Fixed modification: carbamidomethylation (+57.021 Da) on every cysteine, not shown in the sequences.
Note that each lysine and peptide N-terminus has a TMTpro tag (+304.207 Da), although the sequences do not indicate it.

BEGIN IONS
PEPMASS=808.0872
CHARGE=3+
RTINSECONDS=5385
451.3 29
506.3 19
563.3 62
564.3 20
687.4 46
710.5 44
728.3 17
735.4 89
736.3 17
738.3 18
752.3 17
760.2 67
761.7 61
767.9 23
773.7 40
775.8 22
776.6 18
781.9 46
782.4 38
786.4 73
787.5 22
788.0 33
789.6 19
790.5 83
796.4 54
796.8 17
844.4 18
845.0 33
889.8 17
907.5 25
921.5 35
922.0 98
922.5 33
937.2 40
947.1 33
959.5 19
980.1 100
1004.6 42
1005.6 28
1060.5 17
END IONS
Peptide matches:
* MVAGLLDPASDELATAGTTER (probable)
Theoretical neutral mass: 2421.2382 Da; Error: +0.6 ppm; Intensity explained: 24%; Backbone bonds with an ion: 7 of 20; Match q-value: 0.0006; Organism: Streptomyces formicae; Neutral mass: 2421.240 Da
Marked peaks:
ion	m/z
y4	506.3
y5	563.3
y5+i	564.3
y7	735.4
y7+i	736.3
b12²⁺	752.3
b14²⁺	844.4
b6	889.8
b17²⁺	959.5
b7	1004.6
b7+i	1005.6
b19²⁺	1060.5

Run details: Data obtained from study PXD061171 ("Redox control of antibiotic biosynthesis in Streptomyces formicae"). Sample source (organism): Streptomyces formicae. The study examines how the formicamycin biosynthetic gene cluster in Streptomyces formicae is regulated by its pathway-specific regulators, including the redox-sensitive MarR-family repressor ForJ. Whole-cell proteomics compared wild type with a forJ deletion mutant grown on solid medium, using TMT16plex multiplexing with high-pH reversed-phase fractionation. The sample: material: whole-cell biomass; medium: SFM agar; time: 5 days growth. Cleavage enzyme: trypsin. Mass spectrometer Orbitrap Eclipse, fragmentation CID. Fragment masses are of low resolution, good to about 0.5 m/z.